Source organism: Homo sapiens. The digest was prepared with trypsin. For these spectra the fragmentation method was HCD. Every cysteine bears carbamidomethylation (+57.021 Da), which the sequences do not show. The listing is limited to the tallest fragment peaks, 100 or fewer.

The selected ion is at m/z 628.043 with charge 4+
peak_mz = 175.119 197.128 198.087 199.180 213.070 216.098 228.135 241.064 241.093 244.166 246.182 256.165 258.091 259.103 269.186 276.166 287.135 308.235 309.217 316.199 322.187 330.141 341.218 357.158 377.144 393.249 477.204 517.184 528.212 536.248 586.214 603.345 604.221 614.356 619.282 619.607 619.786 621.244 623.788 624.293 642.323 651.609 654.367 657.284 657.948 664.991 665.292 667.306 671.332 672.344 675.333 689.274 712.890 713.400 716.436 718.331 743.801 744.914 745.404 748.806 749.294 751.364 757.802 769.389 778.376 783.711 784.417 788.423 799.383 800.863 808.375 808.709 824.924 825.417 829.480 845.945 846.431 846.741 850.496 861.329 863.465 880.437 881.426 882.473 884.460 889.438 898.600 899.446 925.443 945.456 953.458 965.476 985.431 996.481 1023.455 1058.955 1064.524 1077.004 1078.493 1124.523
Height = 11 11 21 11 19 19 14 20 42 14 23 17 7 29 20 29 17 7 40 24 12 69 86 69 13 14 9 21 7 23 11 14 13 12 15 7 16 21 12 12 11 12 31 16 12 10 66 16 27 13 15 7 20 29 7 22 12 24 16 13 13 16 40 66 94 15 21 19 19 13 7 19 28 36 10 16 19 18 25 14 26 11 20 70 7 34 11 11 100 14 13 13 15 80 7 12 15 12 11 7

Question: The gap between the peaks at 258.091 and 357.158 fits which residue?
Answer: The spacing of 99.067 matches valine (V), whose residue mass is 99.068.

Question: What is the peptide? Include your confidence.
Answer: CPVCSQECAERHIIDNFFVK
P(correct): 0.99
Competing matches: none found

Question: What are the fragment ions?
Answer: {"y3^2": 197.128, "y2": 246.182, "b2": 258.091, "b3": 357.158, "int. DNF": 377.144, "y3": 393.249, "b4": 517.184, "b5-H2O": 586.214, "b5": 604.221, "prec-NH3^4": 623.788, "y5": 654.367, "b16^3": 657.284, "y16^3": 664.991, "b11^2": 689.274, "y17^3": 718.331, "y12^2": 744.914, "b12-H2O^2": 748.806, "b12-NH3^2": 749.294, "y18^3": 751.364, "b12^2": 757.802, "y6": 769.389, "y19^3": 783.711, "y13^2": 824.924, "b7": 861.329, "y14-H2O^2": 880.437, "y7": 882.473, "y14^2": 889.438, "y15^2": 953.458, "b16^2": 985.431, "b17^2": 1058.955, "y17^2": 1077.004}

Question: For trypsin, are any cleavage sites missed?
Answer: The number of missed sites is 1: after R11.

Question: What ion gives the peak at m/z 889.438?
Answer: m/z 889.438 is due to y14^2, that is, the last 14 residues (ECAERHIIDNFFVK), charge 2+.

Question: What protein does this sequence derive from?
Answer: Transcription intermediary factor 1-alpha (TRIM24, O15164), residues 127 to 146.

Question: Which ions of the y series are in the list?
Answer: y2, y3, y5, y6, y7, y12, y13, y14, y15, y16, y17, y18 and y19.